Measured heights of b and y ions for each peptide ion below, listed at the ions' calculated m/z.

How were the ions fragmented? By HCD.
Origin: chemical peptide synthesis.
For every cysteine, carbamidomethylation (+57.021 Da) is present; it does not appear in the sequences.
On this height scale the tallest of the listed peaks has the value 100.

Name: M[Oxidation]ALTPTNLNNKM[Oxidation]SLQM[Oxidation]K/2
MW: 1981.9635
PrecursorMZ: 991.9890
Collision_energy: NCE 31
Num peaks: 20
147.113 5 y_1
219.080 91 b_2
294.148 28 y_2
332.164 100 b_3
422.207 9 y_3
433.212 48 b_4
535.291 4 y_4
622.323 9 y_5
727.361 4 y_12²⁺
769.358 8 y_6
775.887 30 y_13²⁺
826.411 7 y_14²⁺
858.439 4 b_8
897.453 8 y_7
1011.496 5 y_8
1125.539 15 y_9
1238.623 4 y_10
1352.666 7 y_11
1550.766 34 y_13
1651.814 8 y_14

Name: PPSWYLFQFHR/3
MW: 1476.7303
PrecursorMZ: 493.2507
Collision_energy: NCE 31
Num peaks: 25
156.593 4 y_2²⁺
175.119 30 y_1
195.113 2 b_2
230.127 9 y_3²⁺
282.145 9 b_3
294.156 6 y_4²⁺
312.178 30 y_2
367.690 14 y_5²⁺
424.232 4 y_6²⁺
459.246 88 y_3
468.224 20 b_4
505.764 4 y_7²⁺
587.305 100 y_4
598.804 9 y_8²⁺
631.287 90 b_5
642.320 8 y_9²⁺
690.846 20 y_10²⁺
734.373 89 y_5
744.372 70 b_6
847.457 26 y_6
891.440 16 b_7
1010.521 18 y_7
1019.499 4 b_8
1196.600 6 y_8
1283.632 4 y_9

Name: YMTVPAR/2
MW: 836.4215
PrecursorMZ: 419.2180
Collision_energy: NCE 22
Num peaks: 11
175.119 1 y_1
246.156 1 y_2
272.166 1 y_5²⁺
295.111 17 b_2
337.686 2 y_6²⁺
343.209 23 y_3
396.159 5 b_3
442.277 10 y_4
495.227 1 b_4
543.325 100 y_5
674.365 14 y_6

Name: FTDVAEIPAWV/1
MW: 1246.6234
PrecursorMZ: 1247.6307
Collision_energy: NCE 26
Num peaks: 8
304.166 17 y_2
463.219 9 b_4
472.255 100 y_4
534.256 8 b_5
585.340 18 y_5
663.298 59 b_6
776.383 56 b_7
1130.552 9 b_10

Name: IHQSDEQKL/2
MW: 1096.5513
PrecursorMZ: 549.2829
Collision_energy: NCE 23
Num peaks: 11
251.150 75 b_2
260.197 13 y_2
379.209 20 b_3
388.255 9 y_3
483.736 29 b_8²⁺
492.741 78 y_8²⁺
517.298 10 y_4
710.310 24 b_6
719.357 29 y_6
838.369 48 b_7
847.416 100 y_7

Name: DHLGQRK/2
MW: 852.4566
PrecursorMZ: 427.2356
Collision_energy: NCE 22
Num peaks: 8
147.113 10 y_1
253.093 77 b_2
354.183 9 b_6²⁺
366.177 24 b_3
369.722 100 y_6²⁺
488.294 54 y_4
601.378 64 y_5
707.358 3 b_6

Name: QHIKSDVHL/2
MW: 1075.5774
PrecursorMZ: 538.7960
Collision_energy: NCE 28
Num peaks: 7
266.125 41 b_2
269.161 57 y_2
368.229 58 y_3
379.209 33 b_3
473.249 65 b_8²⁺
698.383 52 y_6
811.467 100 y_7

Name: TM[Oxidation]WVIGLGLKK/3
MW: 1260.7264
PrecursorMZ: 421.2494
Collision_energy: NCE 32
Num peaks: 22
147.113 14 y_1
194.650 1 y_3²⁺
223.160 12 y_4²⁺
249.090 65 b_2
275.208 38 y_2
279.702 9 y_5²⁺
308.213 7 y_6²⁺
364.755 6 y_7²⁺
388.292 9 y_3
414.289 3 y_8²⁺
435.170 52 b_3
445.313 85 y_4
507.329 7 y_9²⁺
534.238 33 b_4
558.397 18 y_5
580.847 2 y_10²⁺
615.419 100 y_6
647.322 1 b_5
704.344 6 b_6
728.503 60 y_7
827.571 19 y_8
1013.651 1 y_9

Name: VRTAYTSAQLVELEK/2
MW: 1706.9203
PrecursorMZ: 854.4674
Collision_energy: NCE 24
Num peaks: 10
147.113 100 y_1
276.155 38 y_2
389.239 60 y_3
518.282 51 y_4
546.296 42 b_10²⁺
660.351 31 b_12²⁺
1190.653 43 b_11
1319.695 47 b_12
1432.779 41 b_13
1561.822 48 b_14

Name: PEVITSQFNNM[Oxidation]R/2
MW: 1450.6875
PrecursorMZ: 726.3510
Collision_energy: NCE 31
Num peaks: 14
175.119 15 y_1
227.103 97 b_2
326.171 100 b_3
439.255 17 b_4
540.303 7 b_5
550.240 5 y_4
613.303 5 y_10²⁺
697.309 18 y_5
825.367 9 y_6
912.399 28 y_7
1013.447 52 y_8
1126.531 30 y_9
1225.599 22 y_10
1354.642 5 y_11

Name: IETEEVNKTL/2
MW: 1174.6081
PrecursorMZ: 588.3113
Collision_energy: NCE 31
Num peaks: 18
132.102 13 y_1
233.150 24 y_2
243.134 100 b_2
344.182 17 b_3
361.245 23 y_3
467.248 2 y_8²⁺
473.224 5 b_4
475.287 29 y_4
522.764 4 b_9²⁺
574.356 19 y_5
602.267 7 b_5
701.335 20 b_6
703.398 29 y_6
832.441 14 y_7
933.489 62 y_8
943.473 2 b_8
1044.521 14 b_9
1062.531 22 y_9

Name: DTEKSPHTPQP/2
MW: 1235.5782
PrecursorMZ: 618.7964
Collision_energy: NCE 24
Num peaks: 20
116.071 7 y_1
217.082 5 b_2
244.129 2 y_2
341.182 36 y_3
346.124 3 b_3
442.230 6 y_4
446.238 2 y_8²⁺
448.709 3 b_8²⁺
474.219 3 b_4
510.759 3 y_9²⁺
561.265 100 b_10²⁺
579.289 4 y_5
658.304 2 b_6
676.341 7 y_6
763.373 7 y_7
795.363 8 b_7
891.468 4 y_8
896.411 34 b_8
993.464 2 b_9
1121.522 5 b_10

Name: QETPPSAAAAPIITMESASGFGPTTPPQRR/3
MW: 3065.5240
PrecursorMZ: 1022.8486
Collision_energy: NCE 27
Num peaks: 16
175.119 1 y_1
258.108 9 b_2
359.156 9 b_3
711.331 1 b_7
729.876 1 y_14²⁺
910.441 3 y_17²⁺
1023.525 100 y_19²⁺
1072.052 11 y_20²⁺
1107.570 6 y_21²⁺
1143.089 11 y_22²⁺
1178.608 10 y_23²⁺
1214.126 7 y_24²⁺
1257.642 3 y_25²⁺
1306.168 15 y_26²⁺
1354.695 22 y_27²⁺
1405.219 4 y_28²⁺

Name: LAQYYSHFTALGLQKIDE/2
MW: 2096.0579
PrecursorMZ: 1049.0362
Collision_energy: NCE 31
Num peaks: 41
148.060 3 y_1
185.128 26 b_2
263.087 12 y_2
313.187 94 b_3
376.171 6 y_3
476.250 31 b_4
504.266 100 y_4
556.264 5 b_9²⁺
591.783 3 b_10²⁺
632.325 24 y_5
639.314 12 b_5
648.325 5 b_11²⁺
676.835 14 b_12²⁺
686.367 4 y_12²⁺
726.346 7 b_6
729.883 3 y_13²⁺
745.409 9 y_6
802.430 37 y_7
811.415 3 y_14²⁺
861.454 9 b_15²⁺
863.405 35 b_7
892.946 9 y_15²⁺
915.515 19 y_8
917.996 37 b_16²⁺
956.976 7 y_16²⁺
975.510 28 b_17²⁺
986.552 13 y_9
992.494 8 y_17²⁺
1010.473 47 b_8
1087.599 25 y_10
1111.521 41 b_9
1182.558 56 b_10
1234.668 19 y_11
1295.642 51 b_11
1352.663 59 b_12
1371.727 18 y_12
1458.759 25 y_13
1465.747 49 b_13
1593.806 38 b_14
1621.822 17 y_14
1784.885 10 y_15